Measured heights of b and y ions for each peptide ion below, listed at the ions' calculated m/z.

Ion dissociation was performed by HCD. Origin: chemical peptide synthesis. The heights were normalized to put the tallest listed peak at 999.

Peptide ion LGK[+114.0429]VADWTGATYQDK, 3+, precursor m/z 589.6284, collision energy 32
147.113 90 y1
171.113 50 b2
262.140 100 y2
390.198 150 y3
413.251 190 b3
442.735 40 b7++
512.319 150 b4
521.769 30 b9++
553.262 270 y4
583.356 90 b5
654.309 410 y5
698.383 180 b6
725.346 260 y6
782.368 999 y7
827.397 30 y14++
883.416 290 y8
985.510 30 b8
1042.532 30 b9
1069.495 40 y9
1255.559 30 y11

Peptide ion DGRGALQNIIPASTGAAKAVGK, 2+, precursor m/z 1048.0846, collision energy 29
374.240 143 y4
502.335 95 y5
896.987 619 b19++
925.485 190 b9
946.521 476 b20++
975.032 48 b21++
990.571 428 y21++
1038.569 999 b10
1057.600 428 y12
1293.691 48 b13
1522.797 48 b16
1593.834 48 b17
1721.929 95 b18

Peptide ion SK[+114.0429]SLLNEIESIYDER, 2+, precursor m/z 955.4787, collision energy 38
175.119 250 y1
304.162 999 y2
330.177 200 b2
417.209 140 b3
419.188 90 y3
530.293 70 b4
582.252 130 y4
643.377 40 b5
695.336 60 y5
782.368 290 y6
886.463 20 b7
911.411 280 y7
1024.495 300 y8
1153.537 230 y9
1267.580 460 y10
1380.664 330 y11
1493.748 130 y12
1580.780 290 y13

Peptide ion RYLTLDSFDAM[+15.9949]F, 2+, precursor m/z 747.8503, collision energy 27
166.086 150 y1
313.122 669 y2
381.711 10 b6++
384.159 140 y3
425.227 30 b7++
433.256 170 b3
498.761 30 b8++
499.186 50 y4
534.303 150 b4
556.275 509 b9++
591.793 270 b10++
646.254 40 y5
647.388 330 b5
665.311 90 b11++
733.286 30 y6
762.414 430 b6
848.313 20 y7
849.446 310 b7
961.397 20 y8
996.515 330 b8
1111.542 879 b9
1182.579 999 b10
1329.614 160 b11